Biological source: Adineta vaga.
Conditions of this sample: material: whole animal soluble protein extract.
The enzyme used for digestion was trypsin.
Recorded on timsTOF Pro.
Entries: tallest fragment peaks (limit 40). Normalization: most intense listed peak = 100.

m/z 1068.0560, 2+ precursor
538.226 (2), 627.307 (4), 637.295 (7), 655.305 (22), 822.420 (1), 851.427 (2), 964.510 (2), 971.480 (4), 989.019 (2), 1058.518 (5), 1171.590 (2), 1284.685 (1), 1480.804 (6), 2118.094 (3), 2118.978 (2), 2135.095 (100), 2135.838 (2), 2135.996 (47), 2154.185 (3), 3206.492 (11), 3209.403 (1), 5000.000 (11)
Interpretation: TGPGEGGVPVILSPAEEQAAQK
Match probability: 0.90
Modifications: none | Precursor mass error: +3.2 ppm | Matched intensity: 66% | Bond coverage: 6 of 21 | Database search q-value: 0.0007 | Order not shown by the fragments: T1-G2, P3-V8, P9-V10, P14-K22
Matched peaks: b7-H2O (538.23); a8 (627.31); b8-H2O (637.30); b8 (655.31); b10 (851.43); b11 (964.51); y9 (971.48); y20 2+ (989.02); y10 (1058.52); y11 (1171.59); y12 (1284.69); y14 (1480.80); parent (2135.10)